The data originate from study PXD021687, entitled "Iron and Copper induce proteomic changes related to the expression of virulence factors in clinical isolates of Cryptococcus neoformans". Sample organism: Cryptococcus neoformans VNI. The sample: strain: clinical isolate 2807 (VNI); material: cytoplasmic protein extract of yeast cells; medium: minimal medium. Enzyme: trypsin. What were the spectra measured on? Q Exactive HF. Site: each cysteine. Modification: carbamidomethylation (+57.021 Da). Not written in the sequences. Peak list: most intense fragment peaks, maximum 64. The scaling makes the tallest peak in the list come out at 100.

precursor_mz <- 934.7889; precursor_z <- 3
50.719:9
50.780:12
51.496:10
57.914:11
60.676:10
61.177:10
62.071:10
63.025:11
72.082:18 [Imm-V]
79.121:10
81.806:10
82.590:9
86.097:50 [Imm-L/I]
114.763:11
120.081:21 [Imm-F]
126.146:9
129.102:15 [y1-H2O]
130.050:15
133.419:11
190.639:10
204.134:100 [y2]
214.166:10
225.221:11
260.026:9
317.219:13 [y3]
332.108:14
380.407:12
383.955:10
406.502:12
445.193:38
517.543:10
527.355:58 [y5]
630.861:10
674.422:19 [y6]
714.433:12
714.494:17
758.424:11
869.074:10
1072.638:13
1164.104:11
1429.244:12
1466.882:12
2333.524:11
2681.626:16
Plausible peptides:
* NGHSPSEAFNETVEEATQSLFPLIGK: 60%
Measured neutral mass: 2801.345 Da